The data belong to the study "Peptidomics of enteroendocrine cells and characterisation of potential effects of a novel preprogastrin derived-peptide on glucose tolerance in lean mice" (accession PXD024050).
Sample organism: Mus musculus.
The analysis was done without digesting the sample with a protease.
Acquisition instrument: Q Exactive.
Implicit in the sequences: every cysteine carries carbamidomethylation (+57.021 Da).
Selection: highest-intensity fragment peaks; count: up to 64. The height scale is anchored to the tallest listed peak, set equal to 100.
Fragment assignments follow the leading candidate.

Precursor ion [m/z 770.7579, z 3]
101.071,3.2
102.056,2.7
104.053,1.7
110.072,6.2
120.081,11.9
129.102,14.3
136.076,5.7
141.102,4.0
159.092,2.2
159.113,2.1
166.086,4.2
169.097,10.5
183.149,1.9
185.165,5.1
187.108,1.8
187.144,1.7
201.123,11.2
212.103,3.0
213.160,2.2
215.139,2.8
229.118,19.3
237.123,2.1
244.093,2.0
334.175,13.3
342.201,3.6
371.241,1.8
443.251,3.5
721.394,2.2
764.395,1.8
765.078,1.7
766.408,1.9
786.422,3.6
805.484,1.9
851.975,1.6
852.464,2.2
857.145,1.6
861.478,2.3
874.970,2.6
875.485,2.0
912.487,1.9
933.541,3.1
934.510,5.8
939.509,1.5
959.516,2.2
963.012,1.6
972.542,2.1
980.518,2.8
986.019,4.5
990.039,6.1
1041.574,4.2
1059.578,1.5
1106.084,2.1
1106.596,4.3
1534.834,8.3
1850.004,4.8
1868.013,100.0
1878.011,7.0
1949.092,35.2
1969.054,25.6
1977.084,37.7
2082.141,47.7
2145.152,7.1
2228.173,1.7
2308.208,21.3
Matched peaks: {"166.086": "y1 +F", "237.123": "y2 +A", "334.175": "y3 +P", "1868.013": "y19", "934.510": "y19++", "1969.054": "y20 +T", "2082.141": "y21 +L", "1041.574": "y21++", "1106.084": "y22++ +E", "229.118": "b2 +VE", "342.201": "b3 +L", "443.251": "b4 +T", "939.509": "b9", "875.485": "b17++", "1878.011": "b19 +AG", "1977.084": "b20 +V", "2145.152": "b22 +PA", "1850.004": "y19-H2O", "201.123": "a2", "1949.092": "a20", "765.078": "precursor-NH3+++", "141.102": "PA-CO internal", "169.097": "PA internal", "187.144": "LT-CO internal", "215.139": "LT internal", "101.071": "imm Q", "102.056": "imm E", "120.081": "imm F"}
Putative IDs:
* VELTPQGTLAERIRAGGAGVPAF (0.90)
Molecular formula: C102H168N30O31; Error: +1.2 ppm; Bonds covered: 10 of 22; Protein match: Succinyl-CoA:3-ketoacid coenzyme A transferase 1, mitochondrial (Oxct1, Q9D0K2); Protein positions: 133-155; Observed mass: 2309.252 Da